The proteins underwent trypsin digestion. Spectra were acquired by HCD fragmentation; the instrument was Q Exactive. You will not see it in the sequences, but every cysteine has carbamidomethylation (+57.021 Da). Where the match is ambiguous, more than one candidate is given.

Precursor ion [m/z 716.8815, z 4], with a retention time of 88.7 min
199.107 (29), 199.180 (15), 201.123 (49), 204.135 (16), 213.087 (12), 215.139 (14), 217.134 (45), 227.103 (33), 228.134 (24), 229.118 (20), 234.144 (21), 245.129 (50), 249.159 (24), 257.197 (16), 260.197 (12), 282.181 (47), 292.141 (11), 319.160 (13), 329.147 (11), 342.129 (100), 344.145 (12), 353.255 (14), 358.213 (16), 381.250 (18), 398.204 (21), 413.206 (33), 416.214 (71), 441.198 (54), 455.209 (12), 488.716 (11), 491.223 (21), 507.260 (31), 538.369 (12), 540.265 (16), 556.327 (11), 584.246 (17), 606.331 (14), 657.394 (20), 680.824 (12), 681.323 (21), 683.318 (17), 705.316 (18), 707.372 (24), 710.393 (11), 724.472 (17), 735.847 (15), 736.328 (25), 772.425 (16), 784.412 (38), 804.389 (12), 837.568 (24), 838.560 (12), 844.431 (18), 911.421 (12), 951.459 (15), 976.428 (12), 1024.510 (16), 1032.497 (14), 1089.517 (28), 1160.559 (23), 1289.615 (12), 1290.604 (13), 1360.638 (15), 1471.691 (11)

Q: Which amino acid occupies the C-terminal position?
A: Lysine (K).

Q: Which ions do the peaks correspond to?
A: 234.144 is y2+ +SK, 507.260 is y4+ +CL, 606.331 is y5+ +V, 707.372 is y6+ +T, 844.431 is y7+ +H, 1032.497 is y9+ +GM, 1089.517 is y10+ +G, 1160.559 is y11+ +A, 1289.615 is y12+ +E, 1360.638 is y13+ +A, 680.824 is y13++, 257.197 is b2+ +KK, 538.369 is b5+ +PAL, 724.472 is b7+ +VS, 837.568 is b8+ +I, 245.129 is y4-H2O++, 1471.691 is y14-NH3+, 735.847 is y14-H2O++, 736.328 is y14-NH3++, 282.181 is int PAL, 329.147 is int QAE, 342.129 is int PED, 344.145 is int EDV, 381.250 is int PALV, 441.198 is int PEDV, 540.265 is int PEDVV

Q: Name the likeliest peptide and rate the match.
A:
  KKPALVSIPEDVVQAEAGGMHTVCLSK (very strong, 99%)

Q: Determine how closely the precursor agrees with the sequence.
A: Referenced to the computed m/z of 716.8807, the error is +1.2 ppm.